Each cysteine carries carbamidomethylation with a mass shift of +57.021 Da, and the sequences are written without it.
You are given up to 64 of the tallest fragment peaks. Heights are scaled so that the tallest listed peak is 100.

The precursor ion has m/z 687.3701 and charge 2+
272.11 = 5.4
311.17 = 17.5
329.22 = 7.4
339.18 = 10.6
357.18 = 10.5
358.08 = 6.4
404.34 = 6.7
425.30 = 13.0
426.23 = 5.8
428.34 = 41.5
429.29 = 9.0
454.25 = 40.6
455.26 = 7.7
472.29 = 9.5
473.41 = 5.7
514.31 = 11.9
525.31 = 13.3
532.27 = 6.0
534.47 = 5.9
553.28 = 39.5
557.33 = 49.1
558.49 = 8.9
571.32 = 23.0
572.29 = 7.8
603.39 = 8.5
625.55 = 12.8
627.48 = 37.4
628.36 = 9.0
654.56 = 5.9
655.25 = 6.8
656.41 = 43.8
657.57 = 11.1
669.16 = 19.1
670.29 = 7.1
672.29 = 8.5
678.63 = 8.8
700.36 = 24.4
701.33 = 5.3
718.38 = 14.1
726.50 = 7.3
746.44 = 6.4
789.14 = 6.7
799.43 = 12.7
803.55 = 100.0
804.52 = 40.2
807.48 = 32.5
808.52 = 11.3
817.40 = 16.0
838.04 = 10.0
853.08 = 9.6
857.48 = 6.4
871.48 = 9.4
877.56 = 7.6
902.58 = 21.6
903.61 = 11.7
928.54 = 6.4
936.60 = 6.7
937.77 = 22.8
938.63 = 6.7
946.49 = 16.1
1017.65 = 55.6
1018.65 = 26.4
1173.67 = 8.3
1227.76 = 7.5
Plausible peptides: {"EAGVDVFVEPLAK": "secure"}
Modified residues: none
Formula: C63H100N14O20
Monoisotopic mass: 1372.7238 Da
Mass error: +1.3 ppm
Intensity explained: 65%
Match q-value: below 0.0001
Protein match: Phosphoribosylglycinamide formyltransferase (purN, U1EX13)
Protein positions: 48-60
Neutral mass: 1372.726 Da
Residues the ladder does not order: E1-A2, G3-V4, P10-K13
Assigned peaks: 329.22 (a4), 339.18 (b4-H2O), 357.18 (b4), 428.34 (y4), 429.29 (y4 M+1), 454.25 (b5-H2O), 472.29 (b5), 553.28 (b6-H2O), 557.33 (y5), 558.49 (y5 M+1), 571.32 (b6), 572.29 (b6 M+1), 656.41 (y6), 657.57 (y6 M+1), 678.63 (parent-H2O++), 700.36 (b7-H2O), 701.33 (b7-H2O M+1), 718.38 (b7), 799.43 (b8-H2O), 803.55 (y7), 804.52 (y7 M+1), 817.40 (b8), 902.58 (y8), 903.61 (y8 M+1), 928.54 (b9-H2O), 946.49 (b9), 1017.65 (y9), 1018.65 (y9 M+1), 1173.67 (y11)

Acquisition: Sample origin: Cutibacterium granulosum DSM 20700. Enzyme: trypsin. Spectra were recorded on Orbitrap Fusion Lumos using CID fragmentation. Fragment m/z values are accurate only to about 0.5.